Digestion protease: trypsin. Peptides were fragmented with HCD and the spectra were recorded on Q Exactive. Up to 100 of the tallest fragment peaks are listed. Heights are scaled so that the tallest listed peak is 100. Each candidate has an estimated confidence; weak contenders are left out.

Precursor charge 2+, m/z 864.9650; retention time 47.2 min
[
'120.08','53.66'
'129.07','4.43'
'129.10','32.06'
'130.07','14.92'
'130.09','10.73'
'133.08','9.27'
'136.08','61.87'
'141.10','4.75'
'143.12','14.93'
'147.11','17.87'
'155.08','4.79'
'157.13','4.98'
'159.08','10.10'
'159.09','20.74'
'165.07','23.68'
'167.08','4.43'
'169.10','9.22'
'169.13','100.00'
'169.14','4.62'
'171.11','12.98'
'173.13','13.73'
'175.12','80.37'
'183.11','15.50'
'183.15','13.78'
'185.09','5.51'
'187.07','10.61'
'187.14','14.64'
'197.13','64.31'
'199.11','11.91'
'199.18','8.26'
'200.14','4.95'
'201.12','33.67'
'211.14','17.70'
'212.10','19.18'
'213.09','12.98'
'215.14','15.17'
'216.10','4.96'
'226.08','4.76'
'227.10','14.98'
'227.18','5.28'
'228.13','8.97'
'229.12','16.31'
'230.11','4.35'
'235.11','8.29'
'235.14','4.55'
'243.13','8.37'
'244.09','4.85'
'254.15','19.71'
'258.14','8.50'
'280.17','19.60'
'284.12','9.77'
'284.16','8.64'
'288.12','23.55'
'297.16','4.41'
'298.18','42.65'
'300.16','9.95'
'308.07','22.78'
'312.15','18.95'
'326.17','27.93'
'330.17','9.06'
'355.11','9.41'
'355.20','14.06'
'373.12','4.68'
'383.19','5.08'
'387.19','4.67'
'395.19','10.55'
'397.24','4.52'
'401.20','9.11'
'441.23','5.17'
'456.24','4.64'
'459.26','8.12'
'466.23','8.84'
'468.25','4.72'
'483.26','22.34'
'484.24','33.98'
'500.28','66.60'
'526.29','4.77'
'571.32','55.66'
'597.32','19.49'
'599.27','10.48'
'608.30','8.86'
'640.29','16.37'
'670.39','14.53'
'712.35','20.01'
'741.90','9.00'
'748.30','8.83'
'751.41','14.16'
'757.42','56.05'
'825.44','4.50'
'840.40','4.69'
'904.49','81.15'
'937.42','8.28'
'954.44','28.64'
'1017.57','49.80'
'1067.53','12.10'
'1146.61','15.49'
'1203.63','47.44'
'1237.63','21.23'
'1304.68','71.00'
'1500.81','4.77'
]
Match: IDPVTGEIFSVAPLDR (0.99)
Elemental formula: C78H125N19O25
Monoisotopic mass: 1727.9094 Da
Neutral mass: 1727.915 Da
Labelled peaks: 120.08 = immonium F; 141.10 = int. AP-CO; 143.12 = int. VA-CO; 159.08 = int. TG; 169.10 = int. AP; 169.13 = int. PV-CO; 171.11 = int. VA; 175.12 = y(1); 183.15 = int. PL-CO; 185.09 = int. DP-CO; 187.07 = int. GE; 197.13 = int. PV; 201.12 = a(2); 211.14 = int. PL; 213.09 = int. DP; 215.14 = int. EI-CO; 229.12 = b(2); 235.11 = int. FS; 243.13 = int. EI; 258.14 = int. VTG; 288.12 = int. TGE; 298.18 = a(3); 300.16 = int. GEI; 312.15 = int. DPV; 326.17 = b(3); 355.20 = int. PVTG; 387.19 = int. VTGE; 401.20 = int. TGEI; 483.26 = y(4)-NH3; 484.24 = int. PVTGE; 500.28 = y(4); 526.29 = b(5); 571.32 = y(5); 597.32 = int. PVTGEI; 670.39 = y(6); 712.35 = b(7); 741.90 = y(14)-H2O²⁺; 757.42 = y(7); 825.44 = b(8); 904.49 = y(8); 1017.57 = y(9); 1146.61 = y(10); 1203.63 = y(11); 1304.68 = y(12); 1500.81 = y(14)